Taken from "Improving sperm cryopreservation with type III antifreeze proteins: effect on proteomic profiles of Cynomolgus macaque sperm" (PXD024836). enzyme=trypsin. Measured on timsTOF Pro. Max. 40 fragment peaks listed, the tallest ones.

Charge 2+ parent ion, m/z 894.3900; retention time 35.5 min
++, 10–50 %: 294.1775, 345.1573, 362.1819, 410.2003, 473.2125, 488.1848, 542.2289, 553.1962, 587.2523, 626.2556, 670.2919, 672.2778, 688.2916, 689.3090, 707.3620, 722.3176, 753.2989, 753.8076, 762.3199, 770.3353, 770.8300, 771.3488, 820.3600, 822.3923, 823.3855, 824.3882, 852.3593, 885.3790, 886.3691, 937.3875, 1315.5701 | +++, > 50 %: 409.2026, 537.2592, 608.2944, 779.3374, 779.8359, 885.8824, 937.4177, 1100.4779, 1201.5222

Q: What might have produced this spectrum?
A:
* MVNQNTYDDVAQDFK (99%)

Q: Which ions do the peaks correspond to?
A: y2 294.1775; b3 345.1573; y3 409.2026; b4 473.2125; y4 537.2592; y9-NH3++ 542.2289; b5 587.2523; y5 608.2944; b6-H2O 670.2919; b6 688.2916; y6 707.3620; y12++ 722.3176; y13-H2O++ 770.3353; y13-NH3++ 770.8300; y13++ 779.3374; y13++ M+1 779.8359; y14-NH3++ 820.3600; y7 822.3923; precursor-H2O++ 885.3790; precursor-NH3++ 885.8824; y8 937.4177; y9 1100.4779; y10 1201.5222; y11 1315.5701

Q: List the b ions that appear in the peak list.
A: b3, b4, b5 and b6.

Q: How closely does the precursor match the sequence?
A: Theory gives m/z 894.3989; the error is then -9.9 ppm.